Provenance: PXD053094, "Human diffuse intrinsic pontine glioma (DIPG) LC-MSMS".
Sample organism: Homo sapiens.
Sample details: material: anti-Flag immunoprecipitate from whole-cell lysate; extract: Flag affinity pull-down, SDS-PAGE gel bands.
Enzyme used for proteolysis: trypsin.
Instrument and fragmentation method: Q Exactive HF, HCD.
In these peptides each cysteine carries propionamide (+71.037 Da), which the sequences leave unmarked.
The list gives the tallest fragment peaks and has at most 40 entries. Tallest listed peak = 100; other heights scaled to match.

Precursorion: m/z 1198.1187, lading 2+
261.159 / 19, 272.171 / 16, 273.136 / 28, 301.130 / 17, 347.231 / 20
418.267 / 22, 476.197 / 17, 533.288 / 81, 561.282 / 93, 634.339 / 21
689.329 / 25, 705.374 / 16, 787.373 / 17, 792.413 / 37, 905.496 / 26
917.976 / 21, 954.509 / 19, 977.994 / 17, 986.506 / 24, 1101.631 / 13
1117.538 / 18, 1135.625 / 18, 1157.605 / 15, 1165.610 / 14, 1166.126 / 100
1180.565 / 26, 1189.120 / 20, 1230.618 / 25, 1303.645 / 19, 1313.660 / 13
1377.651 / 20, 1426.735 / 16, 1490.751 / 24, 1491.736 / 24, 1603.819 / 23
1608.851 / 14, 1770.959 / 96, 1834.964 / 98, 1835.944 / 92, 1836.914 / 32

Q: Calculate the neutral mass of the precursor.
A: With 1.00728 as the proton mass, (m/z − 1.00728) × 2 = 2394.223 Da.

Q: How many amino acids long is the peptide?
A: 21 residues long.

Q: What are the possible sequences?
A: IFYHPETTQLM(ox)ILSASEATVK
Match confidence: 0.99

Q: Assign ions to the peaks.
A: 261.159 is b2, 273.136 is int YH-CO, 301.130 is int YH, 347.231 is y3, 418.267 is y4, 533.288 is a4, 561.282 is b4, 634.339 is y6, 689.329 is b11(2+), 705.374 is y7, 787.373 is b6, 792.413 is y8, 905.496 is y9, 917.976 is y17(2+), 954.509 is y18-CH4SO(2+), 977.994 is y18-NH3(2+), 986.506 is y18(2+), 1117.538 is b9, 1165.610 is y11, 1189.120 is precursor-H2O(2+), 1230.618 is b10, 1313.660 is b11-CH4SO, 1377.651 is b11, 1426.735 is b12-CH4SO, 1490.751 is b12, 1603.819 is b13, 1608.851 is y15, 1770.959 is y17-CH4SO, 1834.964 is y17

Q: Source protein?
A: RNA-binding protein FXR1 (FXR1, P51114), residues 159 to 179.

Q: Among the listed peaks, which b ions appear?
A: b2, b4, b6, b9, b10, b11, b12 and b13.

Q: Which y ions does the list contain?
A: y3, y4, y6, y7, y8, y9, y11, y15, y17 and y18.